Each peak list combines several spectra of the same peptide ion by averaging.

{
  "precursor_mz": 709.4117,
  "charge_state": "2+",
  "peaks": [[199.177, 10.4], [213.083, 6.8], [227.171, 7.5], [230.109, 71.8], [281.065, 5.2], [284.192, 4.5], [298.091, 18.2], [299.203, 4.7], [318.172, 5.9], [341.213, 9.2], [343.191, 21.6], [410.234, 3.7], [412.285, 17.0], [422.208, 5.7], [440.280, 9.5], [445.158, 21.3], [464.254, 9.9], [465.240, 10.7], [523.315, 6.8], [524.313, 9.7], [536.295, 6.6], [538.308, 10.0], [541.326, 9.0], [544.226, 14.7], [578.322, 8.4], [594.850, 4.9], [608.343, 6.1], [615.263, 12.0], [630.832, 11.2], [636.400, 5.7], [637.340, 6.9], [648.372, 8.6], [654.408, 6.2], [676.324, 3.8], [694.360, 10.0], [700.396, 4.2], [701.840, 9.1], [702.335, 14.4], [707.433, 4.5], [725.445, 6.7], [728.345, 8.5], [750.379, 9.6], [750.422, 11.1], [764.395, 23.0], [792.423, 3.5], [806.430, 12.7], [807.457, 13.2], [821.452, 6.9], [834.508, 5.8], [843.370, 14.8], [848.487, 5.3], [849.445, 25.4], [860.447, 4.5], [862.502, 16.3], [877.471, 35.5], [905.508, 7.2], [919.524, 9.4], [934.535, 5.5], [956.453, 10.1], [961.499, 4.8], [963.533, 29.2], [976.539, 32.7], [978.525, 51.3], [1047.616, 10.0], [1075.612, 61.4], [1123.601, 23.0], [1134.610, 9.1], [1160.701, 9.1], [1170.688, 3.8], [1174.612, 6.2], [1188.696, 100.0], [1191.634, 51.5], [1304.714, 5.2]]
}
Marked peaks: 230.109 [y2+ +PN], 343.191 [y3+ +L], 764.395 [y8+], 877.471 [y9+ +I], 978.525 [y10+ +T], 1134.610 [y12+ +GV], 1191.634 [y13+ +G], 1304.714 [y14+ +L], 227.171 [b2+ +LL], 284.192 [b3+ +G], 341.213 [b4+ +G], 440.280 [b5+ +V], 541.326 [b6+ +T], 654.408 [b7+ +I], 725.445 [b8+ +A], 862.502 [b9+ +H], 919.524 [b10+ +G], 976.539 [b11+ +G], 1075.612 [b12+ +V], 538.308 [b12++], 1188.696 [b13+ +L], 594.850 [b13++], 213.083 [y2-NH3+], 676.324 [y7-NH3+], 860.447 [y9-NH3+], 961.499 [y10-NH3+], 1174.612 [y13-NH3+], 523.315 [b6-H2O+], 636.400 [b7-H2O+], 707.433 [b8-H2O+], 1170.688 [b13-H2O+], 199.177 [a2+], 412.285 [a5+], 834.508 [a9+], 1047.616 [a12+], 1160.701 [a13+], 700.396 [parent-H2O++]
Ranking: {"LLGGVTIAHGGVLPN": "very high"}
PTMs: none | Chemical formula: C64H108N18O18 | Bonds covered: 13 of 14 | Source protein: Histone H2A (P40280) | Protein's organism: Zea mays

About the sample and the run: Source organism: Zea mays. Acquired with CID fragmentation.